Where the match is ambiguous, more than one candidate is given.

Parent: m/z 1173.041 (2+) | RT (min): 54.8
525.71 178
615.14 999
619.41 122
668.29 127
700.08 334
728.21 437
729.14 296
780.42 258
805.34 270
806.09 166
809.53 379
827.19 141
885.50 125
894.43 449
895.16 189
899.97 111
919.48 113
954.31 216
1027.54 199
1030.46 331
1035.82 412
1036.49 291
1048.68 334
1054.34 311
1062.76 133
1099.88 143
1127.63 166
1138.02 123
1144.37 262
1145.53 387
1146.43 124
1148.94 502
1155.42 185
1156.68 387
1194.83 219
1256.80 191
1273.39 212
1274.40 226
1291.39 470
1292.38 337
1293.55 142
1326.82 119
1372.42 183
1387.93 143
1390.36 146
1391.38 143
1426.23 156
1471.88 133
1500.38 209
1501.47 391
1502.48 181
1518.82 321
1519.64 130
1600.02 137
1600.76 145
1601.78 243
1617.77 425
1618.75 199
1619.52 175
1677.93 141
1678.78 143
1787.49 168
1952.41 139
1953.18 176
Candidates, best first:
  [Gln->pyro-Glu]-QYPWGIVQVENENHC[Carbamidomethyl]DFVK, probability 99%
Chemical formula: C106H149N27O32S; Monoisotopic mass: 2344.0583 Da; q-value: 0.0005; Source protein: Septin-10 (Septin10, Q8C650); Position in protein: 252-270; Species: Mus musculus; Precursor neutral mass: 2344.067 Da; Residues the ladder does not order: Q1-Y2, P3-W4, E10-N11, C15-V18
Labelled peaks:
- 668.29: y5
- 805.34: y6
- 919.48: y7
- 1048.68: y8
- 1291.39: y10
- 1390.36: y11
- 1518.82: y12
- 1617.77: y13
- 809.53: y13 2+
- 894.43: y15 2+
- 1035.82: y17 2+
- 615.14: b5
- 728.21: b6
- 827.19: b7
- 1054.34: b9
- 1677.93: b14
- 1099.88: b18 2+
- 1144.37: y9-H2O
- 1273.39: y10-H2O
- 1274.40: y10-NH3
- 885.50: y15-H2O 2+
- 1036.49: b9-H2O
- 1292.38: y10 iso1
- 1391.38: y11 iso1
- 1519.64: y12 iso1
- 1618.75: y13 iso1
- 1678.78: b14 iso1

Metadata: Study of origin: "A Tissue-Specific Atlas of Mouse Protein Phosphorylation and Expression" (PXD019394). Species of origin: Mus musculus. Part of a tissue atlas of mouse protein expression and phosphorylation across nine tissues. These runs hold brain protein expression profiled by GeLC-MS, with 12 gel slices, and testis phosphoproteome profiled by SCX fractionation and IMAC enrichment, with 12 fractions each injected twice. Conditions of this sample: run type: fraction series; material: testis; extract: phosphopeptides, SCX-IMAC enrichment; fraction: 10. The protease here was trypsin. Precursors were fragmented using CID; instrument: LTQ Orbitrap. Fragments were measured at unit resolution, so match them within 0.5 m/z.